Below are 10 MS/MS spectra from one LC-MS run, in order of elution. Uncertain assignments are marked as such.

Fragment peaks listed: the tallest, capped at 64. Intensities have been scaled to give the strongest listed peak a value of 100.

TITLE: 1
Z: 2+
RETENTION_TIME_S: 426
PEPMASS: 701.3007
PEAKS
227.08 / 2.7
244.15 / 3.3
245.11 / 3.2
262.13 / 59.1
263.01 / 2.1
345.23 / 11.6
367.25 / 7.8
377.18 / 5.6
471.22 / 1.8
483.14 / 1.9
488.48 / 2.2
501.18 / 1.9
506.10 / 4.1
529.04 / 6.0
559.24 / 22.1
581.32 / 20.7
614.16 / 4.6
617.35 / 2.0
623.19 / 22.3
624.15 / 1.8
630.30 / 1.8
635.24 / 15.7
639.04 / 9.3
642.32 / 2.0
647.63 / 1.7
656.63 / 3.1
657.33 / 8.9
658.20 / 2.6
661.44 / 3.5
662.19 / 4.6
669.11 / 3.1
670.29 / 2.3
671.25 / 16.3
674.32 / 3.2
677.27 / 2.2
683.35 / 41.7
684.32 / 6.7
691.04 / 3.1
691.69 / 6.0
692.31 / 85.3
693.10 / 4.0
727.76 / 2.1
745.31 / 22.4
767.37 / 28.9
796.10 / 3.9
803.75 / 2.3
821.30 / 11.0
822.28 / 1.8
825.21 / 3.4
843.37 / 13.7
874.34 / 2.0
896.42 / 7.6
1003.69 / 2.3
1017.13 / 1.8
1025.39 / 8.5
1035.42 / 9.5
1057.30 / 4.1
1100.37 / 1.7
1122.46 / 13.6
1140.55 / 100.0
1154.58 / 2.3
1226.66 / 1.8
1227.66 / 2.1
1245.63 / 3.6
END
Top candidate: unidentified

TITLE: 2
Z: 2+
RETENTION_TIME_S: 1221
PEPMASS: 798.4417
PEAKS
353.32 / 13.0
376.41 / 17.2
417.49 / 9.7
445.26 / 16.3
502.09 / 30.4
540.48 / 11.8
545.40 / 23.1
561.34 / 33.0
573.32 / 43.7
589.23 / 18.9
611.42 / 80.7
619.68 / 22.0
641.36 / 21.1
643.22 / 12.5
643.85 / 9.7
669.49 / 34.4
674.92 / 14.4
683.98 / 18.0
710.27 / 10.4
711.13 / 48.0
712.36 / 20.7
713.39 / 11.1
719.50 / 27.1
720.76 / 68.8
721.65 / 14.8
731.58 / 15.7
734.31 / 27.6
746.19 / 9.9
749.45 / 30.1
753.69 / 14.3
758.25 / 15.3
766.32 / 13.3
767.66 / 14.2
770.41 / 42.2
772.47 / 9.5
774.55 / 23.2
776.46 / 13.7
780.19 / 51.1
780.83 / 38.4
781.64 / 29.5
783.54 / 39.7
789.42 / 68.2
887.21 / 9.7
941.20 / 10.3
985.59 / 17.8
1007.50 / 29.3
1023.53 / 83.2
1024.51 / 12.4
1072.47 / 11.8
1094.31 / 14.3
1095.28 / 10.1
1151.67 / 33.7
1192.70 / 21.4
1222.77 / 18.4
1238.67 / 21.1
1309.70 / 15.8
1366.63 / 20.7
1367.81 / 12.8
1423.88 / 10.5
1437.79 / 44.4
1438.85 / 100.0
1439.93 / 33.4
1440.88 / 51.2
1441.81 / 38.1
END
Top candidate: (tmt)-GSAGAPSVENVK(tmt) and a sodium ion in place of a proton (+21.982 Da), position not fixed by the fragments (prob. 90%)
Annotation: y7 (1023.53) | prec-H2O(2+) (789.42) | b5 (573.32) | y9 (1151.67) | b9 (1007.50) | a5 (545.40) | y10 (1222.77) | y1 (376.41) | b3 (445.26) | y11 (1309.70) | y7 isotope (1024.51)

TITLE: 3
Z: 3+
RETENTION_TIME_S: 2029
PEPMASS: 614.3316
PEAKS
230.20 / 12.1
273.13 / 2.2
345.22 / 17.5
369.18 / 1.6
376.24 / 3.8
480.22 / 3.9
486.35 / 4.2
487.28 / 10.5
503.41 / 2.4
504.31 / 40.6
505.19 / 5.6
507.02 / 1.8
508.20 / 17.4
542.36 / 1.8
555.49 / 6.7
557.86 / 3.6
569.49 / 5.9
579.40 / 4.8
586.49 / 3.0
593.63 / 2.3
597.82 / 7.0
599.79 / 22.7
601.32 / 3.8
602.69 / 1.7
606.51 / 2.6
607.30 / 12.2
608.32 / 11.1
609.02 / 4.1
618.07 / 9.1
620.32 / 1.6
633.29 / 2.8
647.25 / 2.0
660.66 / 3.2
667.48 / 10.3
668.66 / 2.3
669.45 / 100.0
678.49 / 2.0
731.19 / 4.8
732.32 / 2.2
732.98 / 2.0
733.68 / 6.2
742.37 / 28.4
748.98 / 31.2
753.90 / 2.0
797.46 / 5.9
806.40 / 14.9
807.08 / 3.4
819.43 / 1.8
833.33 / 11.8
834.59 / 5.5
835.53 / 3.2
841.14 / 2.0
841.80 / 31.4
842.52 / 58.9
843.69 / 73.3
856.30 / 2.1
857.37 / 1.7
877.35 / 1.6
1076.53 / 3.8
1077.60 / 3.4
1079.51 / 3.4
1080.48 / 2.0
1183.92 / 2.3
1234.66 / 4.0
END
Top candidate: (tmt)-DYVPPTANLDQK(tmt) and a sodium ion in place of a proton (+21.982 Da), position not fixed by the fragments (prob. 90%)
From protein: Staphylococcal nuclease domain-containing protein 1 (Snd1, Q78PY7) | Organism: Mus musculus
Annotation: b10(2+) (669.45) | y2 (504.31) | y11(2+) (748.98) | b1 (345.22) | b2 (508.20) | b3 (607.30) | b7(2+) or y2-NH3 (487.28) | y10(2+) (667.48) | y9(2+) (618.07) | y8(2+) (569.49) | y2 isotope (505.19) | a3 (579.40) | y2-H2O (486.35) | y9 (1234.66) | a2 (480.22) | y1 (376.24)

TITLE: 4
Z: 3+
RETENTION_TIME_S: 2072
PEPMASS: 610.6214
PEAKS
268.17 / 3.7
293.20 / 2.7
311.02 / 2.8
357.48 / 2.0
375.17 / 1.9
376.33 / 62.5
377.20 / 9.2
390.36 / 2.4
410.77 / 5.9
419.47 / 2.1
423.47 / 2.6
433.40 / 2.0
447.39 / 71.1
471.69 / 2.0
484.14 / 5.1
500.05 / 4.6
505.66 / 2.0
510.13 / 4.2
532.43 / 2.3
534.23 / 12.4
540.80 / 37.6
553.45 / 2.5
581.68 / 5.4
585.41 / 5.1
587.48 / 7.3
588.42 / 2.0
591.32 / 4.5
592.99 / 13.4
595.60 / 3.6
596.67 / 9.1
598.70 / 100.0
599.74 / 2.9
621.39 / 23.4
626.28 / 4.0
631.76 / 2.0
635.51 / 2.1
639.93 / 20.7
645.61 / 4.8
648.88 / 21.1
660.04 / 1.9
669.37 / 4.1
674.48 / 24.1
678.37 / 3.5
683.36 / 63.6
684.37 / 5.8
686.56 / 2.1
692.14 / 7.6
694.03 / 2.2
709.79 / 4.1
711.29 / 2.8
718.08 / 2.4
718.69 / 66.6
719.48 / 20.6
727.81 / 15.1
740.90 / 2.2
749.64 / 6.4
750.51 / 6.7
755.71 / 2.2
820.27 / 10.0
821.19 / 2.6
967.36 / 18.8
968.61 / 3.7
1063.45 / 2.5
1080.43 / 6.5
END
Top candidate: QWC(cam)NC(cam)AFLESSAK(tmt) (prob. 99%)
Bonds covered: 8 of 12 | Order not shown by the fragments: Q1-C3, N4-A6
Annotation: y2 (447.39) | b12-H2O(2+) (718.69) | b11-H2O(2+) (683.36) | y1 (376.33) | b8(2+) (540.80) | y4 (621.39) | b10(2+) (648.88) | b10-H2O(2+) (639.93) | b7 (967.36) | b12(2+) (727.81) | y3 (534.23) | b6 (820.27) | y1 isotope (377.20) | b9-H2O(2+) or b9-NH3(2+) (596.67) | y5 (750.51) | b8 (1080.43) | b6(2+) (410.77) | y10(2+) (678.37) | b6 isotope (821.19) | b8-NH3 (1063.45)

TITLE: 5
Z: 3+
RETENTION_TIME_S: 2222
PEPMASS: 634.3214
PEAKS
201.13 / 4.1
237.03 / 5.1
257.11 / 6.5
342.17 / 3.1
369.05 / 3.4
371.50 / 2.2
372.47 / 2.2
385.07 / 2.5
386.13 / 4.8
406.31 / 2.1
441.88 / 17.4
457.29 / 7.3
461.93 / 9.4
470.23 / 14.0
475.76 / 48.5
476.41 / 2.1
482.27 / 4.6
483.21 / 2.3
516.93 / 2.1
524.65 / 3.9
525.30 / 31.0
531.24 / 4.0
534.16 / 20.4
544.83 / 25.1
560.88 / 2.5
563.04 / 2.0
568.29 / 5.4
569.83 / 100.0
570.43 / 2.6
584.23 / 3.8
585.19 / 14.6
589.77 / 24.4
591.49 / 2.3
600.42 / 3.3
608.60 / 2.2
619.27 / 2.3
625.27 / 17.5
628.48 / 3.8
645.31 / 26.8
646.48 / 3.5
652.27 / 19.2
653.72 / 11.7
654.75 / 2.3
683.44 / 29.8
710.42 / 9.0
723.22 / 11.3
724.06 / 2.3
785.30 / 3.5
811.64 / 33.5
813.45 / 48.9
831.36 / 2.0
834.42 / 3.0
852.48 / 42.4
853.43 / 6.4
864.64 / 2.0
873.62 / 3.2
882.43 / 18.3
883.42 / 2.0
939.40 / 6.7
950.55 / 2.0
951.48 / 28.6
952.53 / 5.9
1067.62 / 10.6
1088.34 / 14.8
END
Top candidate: (tmt)-D(-h2o)GFNPAHVEAGLYGSR (prob. 85%); else another sequence or form (prob. 15%)
Bonds covered: 9 of 15 | Order not shown by the fragments: D1-F3, P5-A6, Y13-R16
Annotation: b6 (813.45) | b7(2+) (475.76) | y8 (852.48) | b14-H2O(2+) (811.64) | b8(2+) (525.30) | y9 (951.48) | b4 (645.31) | y10(2+) (544.83) | b9(2+) (589.77) | y6 (652.27) | b10(2+) (625.27) | y10 (1088.34) | b11(2+) (653.72) | y7 (723.22) | b12(2+) (710.42) | y8 isotope (853.43) | y9 isotope (952.53) | y4 (482.27) | b3 (531.24) | b4 isotope (646.48) | y8-H2O (834.42) | y7 isotope (724.06) | b7 (950.55)

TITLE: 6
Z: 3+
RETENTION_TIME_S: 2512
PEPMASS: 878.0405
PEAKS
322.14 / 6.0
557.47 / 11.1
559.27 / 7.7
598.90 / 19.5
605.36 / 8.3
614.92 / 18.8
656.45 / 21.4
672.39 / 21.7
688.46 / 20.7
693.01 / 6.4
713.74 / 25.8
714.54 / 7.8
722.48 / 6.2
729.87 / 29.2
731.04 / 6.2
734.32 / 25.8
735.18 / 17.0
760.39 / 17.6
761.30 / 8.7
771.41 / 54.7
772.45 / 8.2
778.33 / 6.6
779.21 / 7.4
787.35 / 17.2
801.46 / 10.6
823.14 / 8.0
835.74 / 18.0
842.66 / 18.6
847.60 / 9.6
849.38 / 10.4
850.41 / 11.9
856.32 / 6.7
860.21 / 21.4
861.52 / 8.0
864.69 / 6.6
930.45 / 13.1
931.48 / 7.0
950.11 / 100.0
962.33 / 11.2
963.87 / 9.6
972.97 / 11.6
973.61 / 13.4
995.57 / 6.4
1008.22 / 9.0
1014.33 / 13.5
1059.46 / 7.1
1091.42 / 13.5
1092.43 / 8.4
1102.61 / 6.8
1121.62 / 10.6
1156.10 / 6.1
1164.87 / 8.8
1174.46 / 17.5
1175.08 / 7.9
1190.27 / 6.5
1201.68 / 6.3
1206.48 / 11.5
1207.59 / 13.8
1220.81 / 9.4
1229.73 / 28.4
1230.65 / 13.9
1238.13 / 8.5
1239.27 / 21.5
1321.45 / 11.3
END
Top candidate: (tmt)-AEEELEEDDDDELDETLSER and a sodium ion in place of a proton (+21.982 Da), position not fixed by the fragments (prob. 90%)
From protein: Mitochondrial import receptor subunit TOM22 homolog (Tomm22, Q9CPQ3) | Organism: Mus musculus
Annotation: b14(2+) (950.11) | b11(2+) (771.41) | y12(2+) (729.87) | b19(2+) (1229.73) | b10(2+) (713.74) | y6 (734.32) | b12(2+) (835.74) | b8 (1174.46) | y13(2+) (787.35) | y9 (1091.42) | b15(2+) (1014.33) | b6 (930.45) | y16(2+) (972.97) | y10 (1206.48) | y11 (1321.45) | y8 (962.33) | b5 (801.46) | b17(2+) (1121.62) | y7 (849.38) | y16-H2O(2+) (963.87) | b18(2+) (1164.87) | y9 isotope (1092.43) | y5 (605.36) | b3 (559.27) | b7 (1059.46) | b6 isotope (931.48) | y13-H2O(2+) (778.33) | b18-H2O(2+) (1156.10)

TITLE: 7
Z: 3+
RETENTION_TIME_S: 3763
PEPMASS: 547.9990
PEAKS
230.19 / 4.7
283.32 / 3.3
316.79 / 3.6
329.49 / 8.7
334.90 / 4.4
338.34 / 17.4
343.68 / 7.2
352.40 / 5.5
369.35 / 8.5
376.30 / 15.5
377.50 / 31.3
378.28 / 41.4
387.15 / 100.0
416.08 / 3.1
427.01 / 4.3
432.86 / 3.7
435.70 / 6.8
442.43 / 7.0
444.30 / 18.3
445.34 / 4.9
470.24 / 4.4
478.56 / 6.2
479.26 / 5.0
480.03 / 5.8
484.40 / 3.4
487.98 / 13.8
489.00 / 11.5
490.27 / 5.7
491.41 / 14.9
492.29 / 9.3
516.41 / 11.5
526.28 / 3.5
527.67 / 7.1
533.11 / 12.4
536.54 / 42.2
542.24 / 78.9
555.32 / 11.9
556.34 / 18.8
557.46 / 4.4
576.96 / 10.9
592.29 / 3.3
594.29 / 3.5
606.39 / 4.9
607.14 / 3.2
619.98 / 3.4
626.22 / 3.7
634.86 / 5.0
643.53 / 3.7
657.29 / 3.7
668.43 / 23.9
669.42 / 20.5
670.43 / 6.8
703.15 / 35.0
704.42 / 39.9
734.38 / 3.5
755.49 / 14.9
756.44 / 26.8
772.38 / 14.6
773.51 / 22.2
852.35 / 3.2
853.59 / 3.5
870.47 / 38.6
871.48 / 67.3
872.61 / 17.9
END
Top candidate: (tmt)-VLLISDPT(-h2o)TDK(tmt) (prob. 55%); else (tmt)-VLLISDPTT(-h2o)DK(tmt) (prob. 35%)
Too few site-determining ions to place the modification firmly.
Annotation (first sequence): y5(2+) (387.15) | prec-H2O(3+) (542.24) | b5(2+) (378.28) | b6 (870.47) | b4 (668.43) | y6(2+) (444.30) | y4(2+) (338.34) | y1 (376.30) | b5 (755.49) | y5 (772.38) | y7(2+) (487.98) | b3 (555.32) | b5-H2O(2+) (369.35) | b7(2+) (484.40) | y3 (592.29)

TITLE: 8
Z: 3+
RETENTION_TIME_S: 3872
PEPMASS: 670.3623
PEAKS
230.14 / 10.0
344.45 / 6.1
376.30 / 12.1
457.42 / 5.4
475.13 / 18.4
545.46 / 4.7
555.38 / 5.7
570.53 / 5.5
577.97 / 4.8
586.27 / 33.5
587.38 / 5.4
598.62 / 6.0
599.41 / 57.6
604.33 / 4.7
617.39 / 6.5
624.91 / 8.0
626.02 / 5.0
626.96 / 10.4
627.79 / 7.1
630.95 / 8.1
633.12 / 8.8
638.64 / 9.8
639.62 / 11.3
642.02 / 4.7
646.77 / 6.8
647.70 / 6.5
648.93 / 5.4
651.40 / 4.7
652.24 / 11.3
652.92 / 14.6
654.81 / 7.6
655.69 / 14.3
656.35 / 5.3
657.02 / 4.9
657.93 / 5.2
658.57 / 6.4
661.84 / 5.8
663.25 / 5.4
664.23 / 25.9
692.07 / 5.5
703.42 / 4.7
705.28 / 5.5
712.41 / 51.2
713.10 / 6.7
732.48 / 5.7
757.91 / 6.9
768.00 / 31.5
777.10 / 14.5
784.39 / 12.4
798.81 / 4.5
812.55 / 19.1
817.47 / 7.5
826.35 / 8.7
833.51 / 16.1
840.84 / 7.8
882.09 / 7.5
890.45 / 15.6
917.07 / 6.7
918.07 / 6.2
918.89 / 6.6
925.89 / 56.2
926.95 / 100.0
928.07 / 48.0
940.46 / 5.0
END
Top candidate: (tmt)-NLEPEWAAAATEVK(tmt) with a sodium ion in place of a proton (+21.982 Da) (unlocalised) (prob. 90%)
From protein: Protein disulfide-isomerase A6 (Pdia6, Q922R8) | Organism: Mus musculus
Annotation: y9(2+) (599.41) | y11(2+) (712.41) | b3 (586.27) | b12(2+) (768.00) | b5 (812.55) | y2 (475.13) | y13(2+) (833.51) | y12(2+) (777.10) | a5 (784.39) | y1 (376.30) | b3 isotope (587.38) | y7 (940.46)

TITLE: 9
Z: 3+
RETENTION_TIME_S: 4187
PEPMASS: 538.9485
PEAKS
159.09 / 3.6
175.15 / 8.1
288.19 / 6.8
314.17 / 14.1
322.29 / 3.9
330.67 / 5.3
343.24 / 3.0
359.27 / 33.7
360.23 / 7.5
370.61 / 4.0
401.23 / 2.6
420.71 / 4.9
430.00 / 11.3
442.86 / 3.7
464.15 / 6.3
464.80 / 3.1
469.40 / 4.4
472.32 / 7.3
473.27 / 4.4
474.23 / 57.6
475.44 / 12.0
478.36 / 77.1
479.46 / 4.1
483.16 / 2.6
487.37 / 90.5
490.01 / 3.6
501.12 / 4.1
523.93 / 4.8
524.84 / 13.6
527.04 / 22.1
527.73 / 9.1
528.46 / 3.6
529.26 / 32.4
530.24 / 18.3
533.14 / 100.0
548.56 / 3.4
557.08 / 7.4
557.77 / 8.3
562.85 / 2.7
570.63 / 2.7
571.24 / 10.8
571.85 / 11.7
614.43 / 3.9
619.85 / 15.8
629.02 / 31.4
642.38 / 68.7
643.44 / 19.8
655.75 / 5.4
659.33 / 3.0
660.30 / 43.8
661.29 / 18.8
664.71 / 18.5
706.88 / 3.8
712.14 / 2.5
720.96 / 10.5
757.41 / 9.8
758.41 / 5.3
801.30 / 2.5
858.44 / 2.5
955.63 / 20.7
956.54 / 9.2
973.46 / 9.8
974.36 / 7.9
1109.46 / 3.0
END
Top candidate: (tmt)-LEGLDT(-h2o)DWDALR (prob. 80%); else (tmt)-LEGLD(-h2o)TDWDALR (prob. 10%)
Too few site-determining ions to place the modification firmly.
From protein: Spectrin beta chain, erythrocytic (Sptb, P15508) | Organism: Mus musculus
Annotation (first sequence): prec-H2O(3+) (533.14) | y8(2+) (487.37) | b7(2+) (478.36) | b4 (642.38) | y4 (474.23) | y5 (660.30) | y3 (359.27) | b3 (529.26) | b9(2+) (629.02) | b4 isotope (643.44) | y5 isotope (661.29) | b10(2+) (664.71) | b9-H2O(2+) (619.85) | y7(2+) (430.00) | b8(2+) (571.24) | b11(2+) (720.96) | b5 (757.41) | y8 (973.46) | y1 (175.15) | y3 isotope (360.23) | b2 (472.32) | y2 (288.19) | b5 isotope (758.41) | y5(2+) (330.67) | a4 (614.43) | immonium W (159.09) | b1 (343.24) | y7 (858.44)

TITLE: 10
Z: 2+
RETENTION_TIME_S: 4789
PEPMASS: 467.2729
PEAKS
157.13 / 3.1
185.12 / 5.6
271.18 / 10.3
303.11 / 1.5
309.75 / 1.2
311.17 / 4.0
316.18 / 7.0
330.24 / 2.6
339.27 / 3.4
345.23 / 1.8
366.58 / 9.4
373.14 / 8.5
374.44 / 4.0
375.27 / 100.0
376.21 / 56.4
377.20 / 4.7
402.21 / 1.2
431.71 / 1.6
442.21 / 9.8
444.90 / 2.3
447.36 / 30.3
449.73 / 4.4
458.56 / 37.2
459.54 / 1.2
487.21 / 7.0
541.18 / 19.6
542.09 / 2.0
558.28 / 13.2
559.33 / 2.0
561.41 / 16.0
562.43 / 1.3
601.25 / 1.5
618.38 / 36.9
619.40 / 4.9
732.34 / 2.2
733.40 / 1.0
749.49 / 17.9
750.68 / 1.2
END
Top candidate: MLAGNAK(tmt) (prob. 99%)
Bonds covered: 4 of 6 | From protein: Phosphatidylcholine translocator ABCB4 (Abcb4, P21440) | Organism: Mus musculus | Order not shown by the fragments: M1-A3
Annotation: prec-H2O(2+) (458.56) | y4 (618.38) | y2 (447.36) | b6-NH3 (541.18) | y3 (561.41) | b6 (558.28) | b4 (373.14) | b3 (316.18) | b5 (487.21) | y4 isotope (619.40) | b6 isotope (559.33) | b6-NH3 isotope (542.09) | y3 isotope (562.43)

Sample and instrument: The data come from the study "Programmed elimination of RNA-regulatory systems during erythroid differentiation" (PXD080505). Species listed for the study: Homo sapiens and Mus musculus. The study asks how the CTLH (GID) ubiquitin ligase complex, directed by YPEL5, eliminates RNA-regulatory proteins during late erythropoiesis. These runs are the 12 basic reversed-phase fractions of one TMT-multiplexed proteomics experiment on sorted blood reticulocytes, apparently comparing mice deficient in UBE2H or MAEA (CTLH pathway components) with controls. Sorted reticulocytes lysed in urea, reduced/alkylated, chloroform-methanol precipitated, Trypsin/LysC digested, TMT labeled, pooled, basic pH reversed-phase fractionated (12 fractions), nanoLC on Accucore C18, Orbitrap Lumos/Ascend with FAIMS in SPS-MS3 mode. Sample details: material: sorted blood reticulocytes; method: TMT multiplexed, SPS-MS3 with FAIMS; fraction: BPRP fraction 01. Protease: trypsin. Which fragmentation method? CID. Fragment m/z values are accurate only to about 0.5.